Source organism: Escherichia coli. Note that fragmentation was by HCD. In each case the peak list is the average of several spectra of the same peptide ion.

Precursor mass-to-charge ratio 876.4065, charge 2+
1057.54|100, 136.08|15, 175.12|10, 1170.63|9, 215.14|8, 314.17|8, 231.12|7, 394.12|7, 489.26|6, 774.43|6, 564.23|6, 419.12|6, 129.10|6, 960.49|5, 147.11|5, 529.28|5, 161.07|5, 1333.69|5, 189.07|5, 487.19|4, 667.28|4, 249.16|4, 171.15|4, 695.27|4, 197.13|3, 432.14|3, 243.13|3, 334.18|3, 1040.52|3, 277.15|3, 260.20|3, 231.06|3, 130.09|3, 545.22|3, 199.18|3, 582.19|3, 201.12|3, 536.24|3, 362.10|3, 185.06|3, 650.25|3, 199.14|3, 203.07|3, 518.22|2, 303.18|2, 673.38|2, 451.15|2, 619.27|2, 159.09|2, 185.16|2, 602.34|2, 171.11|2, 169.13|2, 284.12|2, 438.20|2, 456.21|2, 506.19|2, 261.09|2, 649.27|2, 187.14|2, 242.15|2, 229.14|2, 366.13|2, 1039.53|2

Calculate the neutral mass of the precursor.
Multiplying (m/z − 1.00728) by 2 gives a neutral mass of 1750.798 Da.

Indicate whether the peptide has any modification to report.
Yes. Modification entry: deamidation on N3.

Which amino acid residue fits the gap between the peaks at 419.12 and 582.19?
A gap of 163.07 fits tyrosine (Y), residue mass 163.06.

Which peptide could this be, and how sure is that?
GMN[+0.9840]DYLPGETAIWQR
Reliability: confident

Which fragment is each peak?
1057.54 (y9); 136.08 (Y immonium); 175.12 (y1); 1170.63 (y10); 394.12 (internal-N[+0.9840]DY); 489.26 (y3); 774.43 (y6); 419.12 (b4); 960.49 (y8); 529.28 (y9++); 161.07 (a2); 1333.69 (y11); 189.07 (b2); 667.28 (a6); 249.16 (internal-YL-CO); 695.27 (b6); 1040.52 (y9-NH3); 277.15 (internal-YL); 231.06 (internal-N[+0.9840]D); 582.19 (b5); 362.10 (internal-MN[+0.9840]D); 203.07 (internal-N[+0.9840]D-CO); 303.18 (y2); 673.38 (y5); 159.09 (W immonium); 602.34 (y4); 284.12 (internal-PGE); 456.21 (internal-PGETA); 1039.53 (y9-H2O)